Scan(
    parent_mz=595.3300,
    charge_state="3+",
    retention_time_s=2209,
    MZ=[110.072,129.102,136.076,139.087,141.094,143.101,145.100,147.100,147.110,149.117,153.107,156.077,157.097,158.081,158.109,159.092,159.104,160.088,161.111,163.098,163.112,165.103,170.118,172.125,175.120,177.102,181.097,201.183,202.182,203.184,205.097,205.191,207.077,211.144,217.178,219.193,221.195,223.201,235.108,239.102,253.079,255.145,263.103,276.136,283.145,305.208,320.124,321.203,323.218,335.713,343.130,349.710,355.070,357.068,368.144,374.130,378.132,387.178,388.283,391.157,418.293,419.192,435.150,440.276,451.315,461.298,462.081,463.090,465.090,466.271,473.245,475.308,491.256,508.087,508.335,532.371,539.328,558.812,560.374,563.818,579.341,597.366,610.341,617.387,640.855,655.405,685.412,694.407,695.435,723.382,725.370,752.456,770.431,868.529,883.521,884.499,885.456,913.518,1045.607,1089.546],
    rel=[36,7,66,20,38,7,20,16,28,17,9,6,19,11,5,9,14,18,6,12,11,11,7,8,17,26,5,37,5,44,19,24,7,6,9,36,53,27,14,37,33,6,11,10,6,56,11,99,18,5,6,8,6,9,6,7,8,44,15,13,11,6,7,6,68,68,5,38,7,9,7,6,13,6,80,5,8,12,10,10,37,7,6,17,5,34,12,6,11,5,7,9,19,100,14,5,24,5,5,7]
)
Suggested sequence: YK(+304.21)VGFDDFGK(+304.21)
Confidence in the match: near certain
Molecular formula: C70[13C]14H126N18[15N]2O22
Precursor error: -4.7 ppm
Intensity explained: 19%
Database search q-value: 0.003
Taxon: Penaeus vannamei
Neutral mass: 1782.968 Da
Residues the ladder does not order: Y1-V3
Marked peaks: imm(Y) at 136.076, y1 at 451.315, y2 at 508.335, b2-NH3 at 579.341, y3 at 655.405, b3 at 695.435, b4 at 752.456, y4 at 770.431, y5 at 885.456, y7 at 1089.546

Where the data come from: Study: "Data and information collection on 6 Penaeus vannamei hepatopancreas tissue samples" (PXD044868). The sample was prepared from Penaeus vannamei. Sample conditions: material: hepatopancreas; treatment: white spot syndrome virus infection; time: 12 h post infection. The proteins had been digested by trypsin. What were the spectra measured on? Q Exactive HF.